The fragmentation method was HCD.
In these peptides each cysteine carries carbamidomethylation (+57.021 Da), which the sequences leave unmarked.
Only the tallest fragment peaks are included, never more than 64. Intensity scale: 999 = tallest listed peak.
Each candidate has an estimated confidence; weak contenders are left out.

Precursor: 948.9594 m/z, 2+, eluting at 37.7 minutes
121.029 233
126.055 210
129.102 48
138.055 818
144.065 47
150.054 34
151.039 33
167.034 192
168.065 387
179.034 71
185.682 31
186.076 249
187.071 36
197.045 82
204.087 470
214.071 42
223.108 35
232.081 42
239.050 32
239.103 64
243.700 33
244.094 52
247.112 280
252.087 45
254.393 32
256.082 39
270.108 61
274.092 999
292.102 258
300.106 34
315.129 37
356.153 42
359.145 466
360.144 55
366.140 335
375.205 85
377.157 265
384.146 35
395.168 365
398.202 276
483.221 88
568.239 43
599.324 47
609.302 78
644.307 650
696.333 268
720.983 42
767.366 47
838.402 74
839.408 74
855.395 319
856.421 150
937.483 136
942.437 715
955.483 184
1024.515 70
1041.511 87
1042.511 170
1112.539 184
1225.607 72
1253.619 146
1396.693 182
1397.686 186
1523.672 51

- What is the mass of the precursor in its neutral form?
  A neutral mass of 1895.904 Da follows from (m/z − 1.00728) × 2.

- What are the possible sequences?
  #1 AGEGSVGGGLAVSPNPGDKPM, 0.99

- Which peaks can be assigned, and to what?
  [(247.112, "y2"), (375.205, "y3"), (644.307, "y6"), (855.395, "y8"), (942.437, "y9"), (1041.511, "y10"), (1112.539, "y11"), (1225.607, "y12"), (1396.693, "y15"), (315.129, "b4"), (856.421, "b11"), (955.483, "b12"), (1042.511, "b13"), (1253.619, "b15"), (384.146, "b5-H2O"), (483.221, "b6-H2O"), (767.366, "b10-H2O"), (838.402, "b11-H2O"), (937.483, "b12-H2O"), (1024.515, "b13-H2O"), (244.094, "internal-GEG"), (270.108, "internal-PGD"), (398.202, "internal-VSPN"), (609.302, "internal-PNPGDK"), (839.408, "b11-H2O iso1"), (1397.686, "y15 iso1")]

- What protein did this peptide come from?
  Membrane protein FAM174A (FAM174A, Q8TBP5), residues 100 to 120.

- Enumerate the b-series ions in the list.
  b4, b11, b12, b13 and b15.